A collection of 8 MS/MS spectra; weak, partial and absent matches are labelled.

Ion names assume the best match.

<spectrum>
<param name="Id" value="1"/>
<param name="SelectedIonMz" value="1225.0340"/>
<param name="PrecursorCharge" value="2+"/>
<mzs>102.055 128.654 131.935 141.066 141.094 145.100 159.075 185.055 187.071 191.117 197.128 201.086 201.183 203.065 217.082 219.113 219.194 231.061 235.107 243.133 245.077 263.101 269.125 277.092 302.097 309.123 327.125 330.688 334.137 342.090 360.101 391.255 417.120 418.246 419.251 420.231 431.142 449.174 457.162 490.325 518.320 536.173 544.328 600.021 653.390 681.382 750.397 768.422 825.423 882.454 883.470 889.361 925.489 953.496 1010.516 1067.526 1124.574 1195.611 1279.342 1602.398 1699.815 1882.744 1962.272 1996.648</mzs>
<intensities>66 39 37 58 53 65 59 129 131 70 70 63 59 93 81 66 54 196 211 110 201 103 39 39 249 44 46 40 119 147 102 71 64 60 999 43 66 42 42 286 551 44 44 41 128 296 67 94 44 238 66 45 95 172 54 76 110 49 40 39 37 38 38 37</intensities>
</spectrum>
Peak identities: 419.25 b1 +(+304.21)-N | 518.32 b2 +V | 681.38 b3 +Y | 768.42 b4 +S | 825.42 b5 +G | 882.45 b6 +G | 953.50 b7 +A | 1010.52 b8 +G | 1067.53 b9 +G | 1124.57 b10 +G | 1195.61 b11 +A | 243.13 y2-H2O | 750.40 b4-H2O | 391.26 a1 | 490.33 a2 | 653.39 a3 | 159.08 int(DA-CO) | 187.07 int(DA) | 191.12 int(FA-CO) | 201.09 int(AE) | 203.07 int(DD-CO) | 217.08 int(ED-CO) | 219.11 int(FA) | 231.06 int(DD) | 235.11 int(DF-CO) | 245.08 int(ED) | 263.10 int(DF) | 302.10 int(DDA) | 334.14 int(ADF) | 342.09 int(EDD-H2O) | 360.10 int(EDD) | 417.12 int(DDAD) | 102.06 imm. E
Proposed sequence: (+304.21)-NVYSGGAGGGAEDDADFADDEL [0.90]
Modified residues: an iTRAQ 8-plex tag on the N-terminus
Share of listed intensity explained: 77%
Bond coverage: 11 of 21
Protein: BiP (Q41074)
Position in protein: 638-659
Observed mass: 2448.053 Da

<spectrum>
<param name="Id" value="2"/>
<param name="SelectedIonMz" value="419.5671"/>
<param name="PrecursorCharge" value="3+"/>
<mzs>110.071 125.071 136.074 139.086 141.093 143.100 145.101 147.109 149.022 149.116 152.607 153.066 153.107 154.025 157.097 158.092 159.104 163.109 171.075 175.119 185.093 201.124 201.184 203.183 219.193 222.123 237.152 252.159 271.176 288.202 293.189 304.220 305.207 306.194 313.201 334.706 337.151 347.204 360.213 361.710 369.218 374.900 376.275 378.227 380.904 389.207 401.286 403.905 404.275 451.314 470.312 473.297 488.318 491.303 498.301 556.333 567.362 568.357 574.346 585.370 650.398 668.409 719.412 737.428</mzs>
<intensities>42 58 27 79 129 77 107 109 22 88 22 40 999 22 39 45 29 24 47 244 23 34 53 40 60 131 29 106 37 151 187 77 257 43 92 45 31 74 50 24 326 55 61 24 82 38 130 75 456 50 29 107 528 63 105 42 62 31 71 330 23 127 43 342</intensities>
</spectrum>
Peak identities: 175.12 y1 +R | 288.20 y2 +L | 401.29 y3 +L | 488.32 y4 +S | 585.37 y5 +P | 293.19 y5 2+ | 158.09 y1-NH3 | 271.18 y2-NH3 | 470.31 y4-H2O | 567.36 y5-H2O | 668.41 y6-H3PO4 | 334.71 y6-H3PO4 2+ | 378.23 y7-H3PO4 2+ | 473.30 b2-H2O | 574.35 b3-H3PO4
Proposed sequence: (+304.21)-VST(+79.97)PSLLR [0.95]
Modified residues: an iTRAQ 8-plex tag on the N-terminus and phosphorylation on T3
Share of listed intensity explained: 30%
Bond coverage: 5 of 7
Protein: Uncharacterized protein (PTTT1_LOCUS5520, A0A8J9SYW9)
Position in protein: 49-56
Observed mass: 1255.679 Da

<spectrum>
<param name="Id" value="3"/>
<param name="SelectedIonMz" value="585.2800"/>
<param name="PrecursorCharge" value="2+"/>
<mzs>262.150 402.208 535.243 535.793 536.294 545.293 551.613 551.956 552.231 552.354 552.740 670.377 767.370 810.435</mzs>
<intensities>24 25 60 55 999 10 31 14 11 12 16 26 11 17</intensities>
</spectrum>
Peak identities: 262.15 y2 +SR | 670.38 b3 +(+304.21)-HLD | 402.21 y4-H3PO4 | 810.44 b5-H3PO4 | 536.29 precursor-H3PO4 2+
Proposed sequence: (+304.21)-HLDAS(+79.97)SR [0.85]; or other [0.15]
Modified residues: an iTRAQ 8-plex tag on the N-terminus and phosphorylation on S5
Share of listed intensity explained: 83%
Bond coverage: 2 of 6
Protein: EF-hand domain-containing protein (PHATRDRAFT_31322, B7GEH1)
Position in protein: 357-363
Observed mass: 1168.545 Da

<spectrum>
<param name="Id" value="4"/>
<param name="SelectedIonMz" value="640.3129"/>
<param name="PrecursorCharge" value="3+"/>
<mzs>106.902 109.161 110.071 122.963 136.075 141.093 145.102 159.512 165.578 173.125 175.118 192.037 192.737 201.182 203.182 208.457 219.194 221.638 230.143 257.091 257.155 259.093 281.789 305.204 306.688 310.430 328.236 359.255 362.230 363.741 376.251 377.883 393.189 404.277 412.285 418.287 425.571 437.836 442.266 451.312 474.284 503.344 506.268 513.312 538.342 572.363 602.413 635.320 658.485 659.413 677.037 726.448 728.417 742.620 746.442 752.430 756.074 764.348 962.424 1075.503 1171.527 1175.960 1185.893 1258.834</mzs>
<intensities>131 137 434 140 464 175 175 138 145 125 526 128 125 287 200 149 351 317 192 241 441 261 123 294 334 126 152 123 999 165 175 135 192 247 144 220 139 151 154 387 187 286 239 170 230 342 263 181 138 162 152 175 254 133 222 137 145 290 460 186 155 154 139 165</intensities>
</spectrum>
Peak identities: 175.12 y1 +R | 393.19 y3 +MS | 506.27 y4 +I | 635.32 y5 +E | 764.35 y6 +E | 362.23 b1 +(+304.21)-G | 572.36 b3 +PL | 659.41 b4 +S | 746.44 b5 +S | 962.42 y8-H3PO4 | 1075.50 y9-H3PO4 | 728.42 b5-H2O
Proposed sequence: (+304.21)-GPLSSIS(+79.97)EEEIMSR [0.85]; or other [0.15]
Modified residues: an iTRAQ 8-plex tag on the N-terminus and phosphorylation on S7
Share of listed intensity explained: 28%
Bond coverage: 9 of 13
Protein: WW domain-containing protein (PHATRDRAFT_47710, B7G4M2)
Position in protein: 405-418
Observed mass: 1917.917 Da

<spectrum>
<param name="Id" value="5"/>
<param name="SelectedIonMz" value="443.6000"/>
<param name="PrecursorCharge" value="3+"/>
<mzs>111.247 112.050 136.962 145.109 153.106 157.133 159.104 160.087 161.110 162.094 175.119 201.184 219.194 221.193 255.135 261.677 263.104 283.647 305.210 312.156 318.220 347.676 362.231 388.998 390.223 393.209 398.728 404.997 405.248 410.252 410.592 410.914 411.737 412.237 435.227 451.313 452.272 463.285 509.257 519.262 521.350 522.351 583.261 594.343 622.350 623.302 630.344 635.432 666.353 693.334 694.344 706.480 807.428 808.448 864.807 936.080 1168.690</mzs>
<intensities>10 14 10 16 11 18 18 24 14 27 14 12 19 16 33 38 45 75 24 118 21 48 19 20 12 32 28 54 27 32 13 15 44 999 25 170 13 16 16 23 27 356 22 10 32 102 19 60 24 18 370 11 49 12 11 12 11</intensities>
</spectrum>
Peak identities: 451.31 y1 +K(+304.21) | 522.35 y2 +A | 261.68 y2 2+ | 635.43 y3 +I | 318.22 y3 2+ | 362.23 b1 +(+304.21)-G | 623.30 b4 +M(+15.99)GG | 694.34 b5 +A | 807.43 b6 +I | 630.34 b5-CH4SO | 666.35 a5 | 305.21 tag ion
Proposed sequence: (+304.21)-GM(+15.99)GGAIAK(+304.21) [0.99]
Modified residues: an iTRAQ 8-plex tag on the N-terminus, oxidation on M2 and an iTRAQ 8-plex tag on K8
Share of listed intensity explained: 38%
Bond coverage: 5 of 7
Protein: Cysteine synthase (CysK, B7S487)
Position in protein: 134-141
Observed mass: 1327.778 Da

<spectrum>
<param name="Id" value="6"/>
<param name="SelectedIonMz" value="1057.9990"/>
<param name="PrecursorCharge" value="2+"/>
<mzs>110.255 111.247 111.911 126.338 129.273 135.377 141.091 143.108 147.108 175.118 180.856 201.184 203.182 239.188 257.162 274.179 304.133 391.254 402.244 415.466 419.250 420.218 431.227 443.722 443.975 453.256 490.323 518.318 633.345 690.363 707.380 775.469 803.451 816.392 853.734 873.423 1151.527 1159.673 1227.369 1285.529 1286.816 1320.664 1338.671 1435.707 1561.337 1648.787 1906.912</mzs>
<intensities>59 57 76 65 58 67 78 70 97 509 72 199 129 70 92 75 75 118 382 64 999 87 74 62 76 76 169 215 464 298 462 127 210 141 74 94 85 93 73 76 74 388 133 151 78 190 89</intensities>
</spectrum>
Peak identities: 175.12 y1 +R | 402.24 y4 +GAV | 707.38 y7 +GFT | 419.25 b1 +(+304.21)-N | 518.32 b2 +V | 633.35 b3 +D | 690.36 b4 +G | 803.45 b5 +L | 257.16 y2-NH3 | 391.25 a1 | 490.32 a2
Proposed sequence: (+304.21)-NVDGLYNM(+15.99)T(+79.97)GFTGAVR [0.50]; or (+304.21)-NVDGLY(+79.97)NM(+15.99)TGFTGAVR [0.40]; or (+304.21)-NVDGLYNM(+15.99)TGFT(+79.97)GAVR [0.10]
The doubt is over which residue is modified.
Protein: Serine-threonine/tyrosine-protein kinase catalytic domain-containing protein (PTTT1_LOCUS35342, A0A8J9T867)
Position in protein: 30-45
Observed mass: 2113.983 Da

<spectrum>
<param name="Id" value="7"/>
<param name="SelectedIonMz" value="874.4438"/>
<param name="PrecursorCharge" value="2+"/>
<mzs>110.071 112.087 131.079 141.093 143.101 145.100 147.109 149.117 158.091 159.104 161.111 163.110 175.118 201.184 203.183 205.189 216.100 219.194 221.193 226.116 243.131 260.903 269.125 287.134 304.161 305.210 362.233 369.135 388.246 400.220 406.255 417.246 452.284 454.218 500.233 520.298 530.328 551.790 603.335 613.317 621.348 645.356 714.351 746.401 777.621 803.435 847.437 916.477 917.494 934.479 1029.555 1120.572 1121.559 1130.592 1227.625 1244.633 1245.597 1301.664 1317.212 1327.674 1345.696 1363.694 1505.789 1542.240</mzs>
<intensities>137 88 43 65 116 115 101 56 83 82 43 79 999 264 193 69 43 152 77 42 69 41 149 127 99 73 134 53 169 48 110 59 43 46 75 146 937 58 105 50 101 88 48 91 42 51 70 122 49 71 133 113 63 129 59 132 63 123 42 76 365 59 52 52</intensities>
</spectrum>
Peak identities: 175.12 y1 +R | 304.16 y2 +E | 417.25 y3 +I | 530.33 y4 +L | 645.36 y5 +D | 746.40 y6 +T | 847.44 y7 +T | 406.26 b1 +(+304.21)-T | 520.30 b2 +N | 621.35 b3 +T | 158.09 y1-NH3 | 287.13 y2-NH3 | 400.22 y3-NH3 | 916.48 y8-H3PO4 | 1029.56 y9-H3PO4 | 1130.59 y10-H3PO4 | 1244.63 y11-H3PO4 | 603.34 b3-H2O | 1120.57 b8-H3PO4 | 243.13 int(IE) | 112.09 imm. R-NH3 | 305.21 tag ion
Proposed sequence: (+304.21)-TNTLS(+79.97)TTDLIER [0.85]; or (+304.21)-TNTLST(+79.97)TDLIER [0.10]
The doubt is over which residue is modified.
Modified residues: an iTRAQ 8-plex tag on the N-terminus and phosphorylation on S5
Share of listed intensity explained: 51%
Bond coverage: 10 of 11
Protein: ethanolamine-phosphate cytidylyltransferase (PHATRDRAFT_44584, B7FUK6)
Position in protein: 510-521
Observed mass: 1746.873 Da

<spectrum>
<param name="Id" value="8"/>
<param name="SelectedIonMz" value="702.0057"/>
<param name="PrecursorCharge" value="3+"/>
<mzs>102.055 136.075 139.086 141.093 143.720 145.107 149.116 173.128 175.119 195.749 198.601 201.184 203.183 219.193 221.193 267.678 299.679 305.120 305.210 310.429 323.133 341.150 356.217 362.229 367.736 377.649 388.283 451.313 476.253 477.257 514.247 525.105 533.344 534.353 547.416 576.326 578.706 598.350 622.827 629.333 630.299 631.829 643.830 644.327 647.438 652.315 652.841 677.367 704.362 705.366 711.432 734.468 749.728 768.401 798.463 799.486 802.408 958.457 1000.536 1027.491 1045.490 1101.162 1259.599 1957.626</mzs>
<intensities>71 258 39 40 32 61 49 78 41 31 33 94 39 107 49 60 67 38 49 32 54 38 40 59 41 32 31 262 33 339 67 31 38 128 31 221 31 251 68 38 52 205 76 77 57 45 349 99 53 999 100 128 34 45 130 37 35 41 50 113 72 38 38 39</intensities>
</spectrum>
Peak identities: 451.31 y1 +K(+304.21) | 598.35 y2 +M(+15.99) | 299.68 y2 2+ | 711.43 y3 +L | 356.22 y3 2+ | 798.46 y4 +S | 362.23 b1 +(+304.21)-G | 477.26 b2 +D | 576.33 b3 +V | 705.37 b4 +E | 802.41 b5 +P | 534.35 y2-CH4SO | 267.68 y2-CH4SO 2+ | 647.44 y3-CH4SO | 734.47 y4-CH4SO | 958.46 b7-H3PO4 | 1045.49 b8-H3PO4 | 677.37 a4 | 102.06 imm. E | 136.08 imm. Y | 305.21 tag ion
Proposed sequence: (+304.21)-GDVEPSS(+79.97)SYSLM(+15.99)K(+304.21) [0.45]; or (+304.21)-GDVEPS(+79.97)SSYSLM(+15.99)K(+304.21) [0.35]; or (+304.21)-GDVEPSSS(+79.97)YSLM(+15.99)K(+304.21) [0.15]
The doubt is over which residue is modified.
Protein: Uncharacterized protein (PTTT1_LOCUS46779, A0A8J9SF28)
Position in protein: 60-72
Observed mass: 2102.995 Da

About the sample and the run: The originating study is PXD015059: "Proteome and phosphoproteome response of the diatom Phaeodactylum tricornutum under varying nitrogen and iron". Sample from Phaeodactylum tricornutum. Digestion was done with trypsin. Which instrument? LTQ Orbitrap Velos.